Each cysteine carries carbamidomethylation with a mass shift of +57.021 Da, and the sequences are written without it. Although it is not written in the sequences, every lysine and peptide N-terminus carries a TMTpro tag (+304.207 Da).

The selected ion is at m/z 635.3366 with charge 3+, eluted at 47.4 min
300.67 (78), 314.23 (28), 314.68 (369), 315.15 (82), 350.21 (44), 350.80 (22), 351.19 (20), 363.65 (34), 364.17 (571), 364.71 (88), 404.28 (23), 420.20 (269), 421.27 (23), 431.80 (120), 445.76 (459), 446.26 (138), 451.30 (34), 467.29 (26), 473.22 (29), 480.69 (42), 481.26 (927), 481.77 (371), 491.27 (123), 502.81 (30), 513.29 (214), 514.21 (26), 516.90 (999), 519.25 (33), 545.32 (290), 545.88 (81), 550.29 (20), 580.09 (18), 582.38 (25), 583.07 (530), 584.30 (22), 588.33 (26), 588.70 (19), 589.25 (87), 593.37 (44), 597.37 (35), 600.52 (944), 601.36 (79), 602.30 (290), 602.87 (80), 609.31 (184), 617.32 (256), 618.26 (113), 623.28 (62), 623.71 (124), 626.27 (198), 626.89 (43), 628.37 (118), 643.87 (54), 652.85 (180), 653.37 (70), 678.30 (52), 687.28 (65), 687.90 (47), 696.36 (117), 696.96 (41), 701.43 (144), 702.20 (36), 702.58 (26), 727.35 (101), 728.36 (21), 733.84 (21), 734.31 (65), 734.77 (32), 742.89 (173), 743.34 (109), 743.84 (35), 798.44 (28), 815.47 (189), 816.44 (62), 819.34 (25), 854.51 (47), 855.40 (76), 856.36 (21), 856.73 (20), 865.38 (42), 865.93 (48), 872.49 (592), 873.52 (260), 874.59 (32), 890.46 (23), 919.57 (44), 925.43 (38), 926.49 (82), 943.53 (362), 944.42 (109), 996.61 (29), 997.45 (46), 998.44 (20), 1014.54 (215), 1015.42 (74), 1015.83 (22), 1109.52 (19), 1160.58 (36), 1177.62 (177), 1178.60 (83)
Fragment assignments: 513.29 (y4+), 701.43 (y6+ +TS), 815.47 (y7+ +N), 872.49 (y8+ +G), 943.53 (y9+ +A), 1014.54 (y10+ +A), 1177.62 (y11+ +Y), 589.25 (y11++), 742.89 (y14++ +AHV), 420.20 (b1+ +D), 491.27 (b2+ +A), 628.37 (b3+ +H), 314.68 (b3++), 727.35 (b4+ +V), 364.17 (b4++), 890.46 (b5+ +Y), 445.76 (b5++), 481.26 (b6++ +A), 516.90 (b7++ +A), 545.32 (b8++ +G), 602.30 (b9++ +N), 652.85 (b10++ +T), 696.36 (b11++ +S), 582.38 (y5-H2O+), 854.51 (y8-H2O+), 926.49 (y9-NH3+), 600.52 (y5+ or a3+), 421.27 (b1+ M+1), 514.21 (y4+ M+1), 728.36 (b4+ M+1), 816.44 (y7+ M+1), 873.52 (y8+ M+1), 944.42 (y9+ M+1), 1015.42 (y10+ M+1), 1178.60 (y11+ M+1)
Best candidate: DAHVYAAGNTSPQLR [99%]
Mass error: +0.4 ppm; Matched intensity: 67%; Protein match: Phospholipid-binding protein (KY5_1697, A0A291Q5F3); Protein positions: 35-49; Organism: Streptomyces formicae; Measured neutral mass: 1902.988 Da; Order not shown by the fragments: P12-R15

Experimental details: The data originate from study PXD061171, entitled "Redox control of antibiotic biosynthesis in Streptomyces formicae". organism=Streptomyces formicae. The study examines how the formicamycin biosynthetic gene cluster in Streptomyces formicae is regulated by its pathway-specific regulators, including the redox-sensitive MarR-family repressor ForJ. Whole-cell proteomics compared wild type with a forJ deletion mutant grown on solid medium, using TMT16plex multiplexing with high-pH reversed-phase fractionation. Sample details: material: whole-cell biomass; medium: SFM agar; time: 5 days growth. The proteins had been digested by trypsin. The peptide ions were fragmented by CID; the mass spectrometer was Orbitrap Eclipse. MS2 resolution: low (0.5 m/z tolerance).